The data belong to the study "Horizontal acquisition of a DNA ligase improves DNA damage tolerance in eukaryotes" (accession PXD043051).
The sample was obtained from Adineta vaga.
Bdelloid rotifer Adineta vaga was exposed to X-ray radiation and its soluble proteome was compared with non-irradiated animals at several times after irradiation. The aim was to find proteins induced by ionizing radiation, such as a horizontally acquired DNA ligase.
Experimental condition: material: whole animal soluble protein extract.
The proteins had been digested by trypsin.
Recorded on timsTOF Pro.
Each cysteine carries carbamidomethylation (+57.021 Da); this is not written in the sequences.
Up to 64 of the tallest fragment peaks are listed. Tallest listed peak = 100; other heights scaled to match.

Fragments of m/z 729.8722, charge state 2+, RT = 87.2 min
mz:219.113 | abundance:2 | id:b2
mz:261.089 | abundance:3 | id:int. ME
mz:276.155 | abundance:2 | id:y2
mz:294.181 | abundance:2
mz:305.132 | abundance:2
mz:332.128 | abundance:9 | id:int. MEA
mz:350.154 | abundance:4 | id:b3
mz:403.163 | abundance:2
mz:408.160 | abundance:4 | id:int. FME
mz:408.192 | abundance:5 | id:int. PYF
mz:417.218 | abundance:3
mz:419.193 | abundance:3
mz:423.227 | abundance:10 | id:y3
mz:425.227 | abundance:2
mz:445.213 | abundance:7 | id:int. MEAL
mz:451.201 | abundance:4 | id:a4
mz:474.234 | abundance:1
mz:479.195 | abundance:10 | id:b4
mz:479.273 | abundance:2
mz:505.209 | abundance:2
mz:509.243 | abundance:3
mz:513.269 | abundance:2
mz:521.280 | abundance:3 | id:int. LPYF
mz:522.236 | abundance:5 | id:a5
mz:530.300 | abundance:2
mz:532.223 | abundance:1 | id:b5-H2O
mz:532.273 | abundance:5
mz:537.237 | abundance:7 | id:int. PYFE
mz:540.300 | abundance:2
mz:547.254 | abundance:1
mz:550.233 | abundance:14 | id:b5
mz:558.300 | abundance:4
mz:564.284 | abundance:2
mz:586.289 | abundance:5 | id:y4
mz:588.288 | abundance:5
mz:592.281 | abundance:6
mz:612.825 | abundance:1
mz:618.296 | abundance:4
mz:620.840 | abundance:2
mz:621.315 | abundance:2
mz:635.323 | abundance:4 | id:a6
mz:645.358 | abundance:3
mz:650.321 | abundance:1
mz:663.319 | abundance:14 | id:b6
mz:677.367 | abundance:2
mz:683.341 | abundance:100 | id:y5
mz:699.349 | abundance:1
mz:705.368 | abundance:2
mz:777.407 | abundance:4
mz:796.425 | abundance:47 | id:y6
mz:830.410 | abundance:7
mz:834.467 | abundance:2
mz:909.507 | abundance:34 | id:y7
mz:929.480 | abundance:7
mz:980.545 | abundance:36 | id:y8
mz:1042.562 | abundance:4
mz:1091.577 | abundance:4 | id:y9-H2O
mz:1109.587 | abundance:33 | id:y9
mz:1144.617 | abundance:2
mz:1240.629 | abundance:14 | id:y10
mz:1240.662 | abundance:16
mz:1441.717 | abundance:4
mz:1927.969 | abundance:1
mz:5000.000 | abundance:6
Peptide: AFMEALLPYFEK - 99%
Modifications: none | Explained intensity: 76% | Backbone bonds with an ion: 9 of 11 | Protein: protein-serine/threonine phosphatase (XAT740_LOCUS19367, A0A814QKF9) | Residues whose order the peaks leave open: A1-F2, E11-K12
Probably co-isolated: DTPTLVELYMFK (2+), giving y2 (294.181), y4 (588.288), y6 (830.410), y7 (929.480), y8 (1042.562), y10 (1240.662)